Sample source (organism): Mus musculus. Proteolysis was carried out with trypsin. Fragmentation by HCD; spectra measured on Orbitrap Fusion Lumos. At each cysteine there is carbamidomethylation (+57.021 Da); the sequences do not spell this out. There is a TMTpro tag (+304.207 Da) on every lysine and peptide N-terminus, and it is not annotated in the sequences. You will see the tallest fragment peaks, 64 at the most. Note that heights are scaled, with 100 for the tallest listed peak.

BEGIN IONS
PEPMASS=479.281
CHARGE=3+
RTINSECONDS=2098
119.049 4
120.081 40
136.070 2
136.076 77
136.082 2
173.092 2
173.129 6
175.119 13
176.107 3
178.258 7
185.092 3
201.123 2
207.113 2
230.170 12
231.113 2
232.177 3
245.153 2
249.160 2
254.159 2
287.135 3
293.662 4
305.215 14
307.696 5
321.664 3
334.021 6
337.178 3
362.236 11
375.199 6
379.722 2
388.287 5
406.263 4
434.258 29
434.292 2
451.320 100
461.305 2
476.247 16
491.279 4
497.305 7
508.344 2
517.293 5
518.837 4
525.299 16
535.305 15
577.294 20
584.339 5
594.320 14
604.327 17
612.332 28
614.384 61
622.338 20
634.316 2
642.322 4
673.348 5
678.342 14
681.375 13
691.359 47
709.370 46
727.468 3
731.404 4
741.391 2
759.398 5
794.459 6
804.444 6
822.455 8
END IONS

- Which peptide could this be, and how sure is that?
  - ETSSLYK (98%)

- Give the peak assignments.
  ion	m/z
immonium Y	136.08
int SL-CO	173.13
int SL	201.12
whole tag	305.22
y2++	307.70
a1	406.26
b1	434.26
y1-NH3	434.29
y1	451.32
b2-H2O	517.29
b2	535.31
b3-H2O	604.33
y2	614.38
b3	622.34
a4	681.38
b4-H2O	691.36
b4	709.37
y3	727.47
a5	794.46
b5-H2O	804.44
b5	822.46
Probably co-isolated: GYSFTTTAER [z=3] - y1 175.12, y3 375.20, y4 476.25, b2 525.30, y5 577.29, b3 612.33, y6 678.34, b4 759.40